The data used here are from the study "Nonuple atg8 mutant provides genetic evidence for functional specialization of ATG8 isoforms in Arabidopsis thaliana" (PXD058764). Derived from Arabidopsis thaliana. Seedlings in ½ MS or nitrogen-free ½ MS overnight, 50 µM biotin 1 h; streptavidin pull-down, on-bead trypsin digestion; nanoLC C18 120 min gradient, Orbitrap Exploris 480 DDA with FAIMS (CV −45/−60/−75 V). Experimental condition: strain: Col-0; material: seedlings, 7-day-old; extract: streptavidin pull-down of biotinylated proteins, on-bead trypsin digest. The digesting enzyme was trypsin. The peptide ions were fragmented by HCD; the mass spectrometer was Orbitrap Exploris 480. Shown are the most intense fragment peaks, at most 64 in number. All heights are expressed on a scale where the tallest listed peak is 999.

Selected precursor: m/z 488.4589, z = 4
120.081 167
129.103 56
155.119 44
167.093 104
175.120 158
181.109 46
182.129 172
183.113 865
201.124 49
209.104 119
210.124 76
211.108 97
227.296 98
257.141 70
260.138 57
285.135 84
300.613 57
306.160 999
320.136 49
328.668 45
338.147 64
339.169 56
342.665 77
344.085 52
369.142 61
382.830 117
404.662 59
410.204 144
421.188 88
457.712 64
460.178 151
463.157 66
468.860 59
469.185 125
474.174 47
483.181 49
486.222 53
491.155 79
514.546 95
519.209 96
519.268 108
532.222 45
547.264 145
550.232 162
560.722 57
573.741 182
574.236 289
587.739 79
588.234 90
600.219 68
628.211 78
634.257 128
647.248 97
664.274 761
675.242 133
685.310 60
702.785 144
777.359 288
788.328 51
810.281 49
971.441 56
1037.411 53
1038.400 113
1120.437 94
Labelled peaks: y1 (175.120) | y2 (306.160) | y3 (421.188) | y4 (550.232) | y5 (664.274) | y6 (777.359) | y7(2+) (457.712) | y8 (971.441) | y8(2+) (486.222) | y9 (1120.437) | y9(2+) (560.722) | y10(2+) (634.257) | y11(2+) (702.785) | y11(3+) (468.860) | y12(3+) (514.546) | b3 (339.169) | b4 (410.204) | b5 (547.264) | b6(2+) (342.665) | b9 (1037.411) | b9(2+) (519.209) | b10(2+) (587.739) | y4-H2O (532.222) | y5-NH3 (647.248) | b2-H2O (210.124) | b2-NH3 (211.108) | a5 (519.268) | internal AH-CO (181.109) | internal AH (209.104) | internal HF-CO (257.141) | internal HF (285.135) | internal E[Dehydrated]AH (320.136) | internal C[Methylthio]GH (344.085) | internal HFC[Methylthio]G (491.155) | immonium F (120.081)
Candidate sequences: {"QVE[Dehydrated]AHHFC[Methylthio]GHINEDMR": 0.85}
Modifications: dehydration on E3 and methylthio (MMTS) blocking on C8
Monoisotopic mass: 1949.8083 Da
Precursor mass error: -0.9 ppm
Protein: Oil body-associated protein 1A (OBAP1A, Q9ZVY7)
Order not shown by the fragments: Q1-E3